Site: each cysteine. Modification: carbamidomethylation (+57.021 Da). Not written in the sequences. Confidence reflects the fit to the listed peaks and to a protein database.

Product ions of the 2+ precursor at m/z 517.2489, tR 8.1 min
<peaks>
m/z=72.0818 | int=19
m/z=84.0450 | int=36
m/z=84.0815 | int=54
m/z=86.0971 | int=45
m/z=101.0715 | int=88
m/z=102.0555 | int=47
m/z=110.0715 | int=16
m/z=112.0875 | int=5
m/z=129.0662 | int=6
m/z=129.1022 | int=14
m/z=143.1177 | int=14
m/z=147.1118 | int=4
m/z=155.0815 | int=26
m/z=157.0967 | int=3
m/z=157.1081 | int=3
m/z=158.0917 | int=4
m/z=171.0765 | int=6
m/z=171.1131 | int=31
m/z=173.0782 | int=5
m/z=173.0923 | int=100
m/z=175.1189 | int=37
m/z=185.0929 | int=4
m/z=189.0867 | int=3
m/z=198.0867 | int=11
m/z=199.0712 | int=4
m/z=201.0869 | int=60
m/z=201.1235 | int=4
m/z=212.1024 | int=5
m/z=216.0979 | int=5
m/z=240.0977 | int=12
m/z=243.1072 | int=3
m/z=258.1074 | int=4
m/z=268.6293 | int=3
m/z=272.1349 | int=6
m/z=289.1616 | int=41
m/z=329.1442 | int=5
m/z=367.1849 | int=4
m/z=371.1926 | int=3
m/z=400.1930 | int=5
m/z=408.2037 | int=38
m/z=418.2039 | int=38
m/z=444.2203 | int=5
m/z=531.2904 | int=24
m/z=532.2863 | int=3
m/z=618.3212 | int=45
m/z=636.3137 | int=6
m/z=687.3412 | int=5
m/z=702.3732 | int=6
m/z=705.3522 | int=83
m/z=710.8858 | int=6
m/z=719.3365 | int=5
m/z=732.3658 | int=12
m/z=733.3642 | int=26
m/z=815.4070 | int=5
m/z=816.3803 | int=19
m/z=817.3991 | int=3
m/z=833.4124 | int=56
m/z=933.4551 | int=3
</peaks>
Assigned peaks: y1 175.1189 | y2 289.1616 | y3 418.2039 | y4 531.2904 | y5 618.3212 | y6 705.3522 | y7 833.4124 | b2 201.0869 | b3 329.1442 | y1-18 157.1081 | y1-17 158.0917 | y2-17 272.1349 | y3-18 400.1930 | y6-18 687.3412 | y7-18 815.4070 | y7-17 816.3803 | y7-18^2 408.2037 | a2 173.0923 | int QS-18 198.0867 | int SL 201.1235 | int QS 216.0979 | int EQ-18 240.0977 | int EQ 258.1074 | imm(E-18) 84.0450 | imm(L/I) 86.0971 | imm(Q) 101.0715 | imm(E) 102.0555 | imm(R-17) 112.0875
Best candidate: AEQSSLENR [firm, 99%]
Elemental formula: C40H68N14O18
Theoretical neutral mass: 1032.4836 Da
Precursor error: -0.3 ppm
Explained intensity: 73%
Bond coverage: 7 of 8
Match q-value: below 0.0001
Organism: Myxococcus xanthus

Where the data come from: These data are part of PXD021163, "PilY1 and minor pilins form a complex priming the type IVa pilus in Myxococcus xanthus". Taxonomy: Myxococcus xanthus DK 1622. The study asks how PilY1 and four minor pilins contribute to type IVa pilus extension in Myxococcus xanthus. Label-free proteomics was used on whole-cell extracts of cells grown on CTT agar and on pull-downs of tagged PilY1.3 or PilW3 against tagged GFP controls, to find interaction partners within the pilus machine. Sample details: strain: DK1622 derivative. Proteins were subjected to digestion with trypsin. These spectra were measured on Q Exactive.